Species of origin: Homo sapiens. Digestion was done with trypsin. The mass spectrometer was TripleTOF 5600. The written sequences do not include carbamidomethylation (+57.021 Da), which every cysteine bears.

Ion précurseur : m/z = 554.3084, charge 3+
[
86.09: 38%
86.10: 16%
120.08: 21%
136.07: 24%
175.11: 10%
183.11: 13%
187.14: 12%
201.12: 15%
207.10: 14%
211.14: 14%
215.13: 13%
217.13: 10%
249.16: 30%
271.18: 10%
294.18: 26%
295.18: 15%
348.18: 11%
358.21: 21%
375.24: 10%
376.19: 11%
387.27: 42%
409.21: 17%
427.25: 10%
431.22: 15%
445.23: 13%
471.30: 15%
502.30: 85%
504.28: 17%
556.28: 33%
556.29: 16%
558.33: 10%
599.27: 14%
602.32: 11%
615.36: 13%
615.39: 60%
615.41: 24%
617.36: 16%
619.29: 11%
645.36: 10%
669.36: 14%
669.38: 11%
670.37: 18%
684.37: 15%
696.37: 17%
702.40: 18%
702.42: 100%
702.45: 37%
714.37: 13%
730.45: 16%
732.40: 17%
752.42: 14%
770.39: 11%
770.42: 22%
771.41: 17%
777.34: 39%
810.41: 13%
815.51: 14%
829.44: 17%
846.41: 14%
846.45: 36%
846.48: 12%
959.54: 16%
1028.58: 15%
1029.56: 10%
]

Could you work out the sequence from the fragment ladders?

Precursor at m/z 554.3084 and 3+, hence neutral mass 1659.903 Da.

y ladder as read from the C-terminus, with water plus a proton (19.018) as the base:
y 387.27: +368.25 = a gap, not read here
y 502.30: +115.03 = D
y 615.39: +113.09 = L/I
y 702.42: +87.03 = S
y 815.51: +113.09 = L/I
Taking the last y ion from MH+ leaves 845.40 = a gap, not read here

b series, N-terminal residue first, counted from a proton (1.007):
b2 211.14: +210.13 = possibly L/I + P (order not shown)
b3 358.21: +147.07 = F
b4 471.30: +113.09 = L/I
b5 558.33: +87.03 = S
b6 645.36: +87.03 = S
b7 732.40: +87.04 = S
b8 846.45: +114.05 = N

Partial sequence: [210.13]FLSSSNLSLD[368.25]. Each L may be isoleucine.

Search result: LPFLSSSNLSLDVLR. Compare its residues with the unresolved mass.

210.13: LP, 210.137 by calculation
368.25: VLR, 368.254 by calculation
The peptide's calculated mass is 1659.920 Da.

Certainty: 98%
Annotation:
m/z 702.42: y6+
m/z 502.30: y4+
m/z 615.39: y5+
m/z 387.27: y3+
m/z 846.45: b8+
m/z 358.21: b3+
m/z 732.40: b7+
m/z 86.10: immonium L/I
m/z 617.36: a6+
m/z 471.30: b4+
m/z 815.51: y7+
m/z 211.14: b2+
m/z 714.37: b7-H2O+
m/z 645.36: b6+
m/z 271.18: y2-NH3+
m/z 558.33: b5+